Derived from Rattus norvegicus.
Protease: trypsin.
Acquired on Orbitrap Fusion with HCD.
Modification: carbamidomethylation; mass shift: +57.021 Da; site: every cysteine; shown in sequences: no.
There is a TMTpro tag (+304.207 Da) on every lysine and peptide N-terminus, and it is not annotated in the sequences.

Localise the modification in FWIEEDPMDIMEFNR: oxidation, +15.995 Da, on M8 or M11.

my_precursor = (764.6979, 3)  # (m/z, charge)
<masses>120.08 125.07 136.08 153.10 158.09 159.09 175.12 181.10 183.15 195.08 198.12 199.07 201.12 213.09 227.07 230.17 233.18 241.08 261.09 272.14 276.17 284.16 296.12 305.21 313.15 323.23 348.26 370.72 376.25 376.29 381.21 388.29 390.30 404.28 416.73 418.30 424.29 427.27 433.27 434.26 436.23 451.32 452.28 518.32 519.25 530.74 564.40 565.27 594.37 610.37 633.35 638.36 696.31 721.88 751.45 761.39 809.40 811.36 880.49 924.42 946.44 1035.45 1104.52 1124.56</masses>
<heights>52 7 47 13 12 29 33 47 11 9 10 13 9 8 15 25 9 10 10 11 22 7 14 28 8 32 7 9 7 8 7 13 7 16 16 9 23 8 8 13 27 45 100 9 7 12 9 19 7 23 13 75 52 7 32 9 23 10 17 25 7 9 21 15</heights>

y5 at 696.31, y6 at 809.40 and y7 at 924.42: consistent with M8, not with M11. So it is M8: FWIEEDPM[Oxidation]DIMEFNR.

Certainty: 90%
Interpreted peaks:
175.12,y1 +R
436.23,y3 +FN
565.27,y4 +E
696.31,y5 +M
809.40,y6 +I
924.42,y7 +D
452.28,b1 +F
638.36,b2 +W
751.45,b3 +I
880.49,b4 +E
1124.56,b6 +ED
158.09,y1-NH3
272.14,y2-NH3
1104.52,y9-CH4SO
424.29,a1
610.37,a2
213.09,DP internal
261.09,ME internal
120.08,Imm-F
159.09,Imm-W
305.21,cleaved tag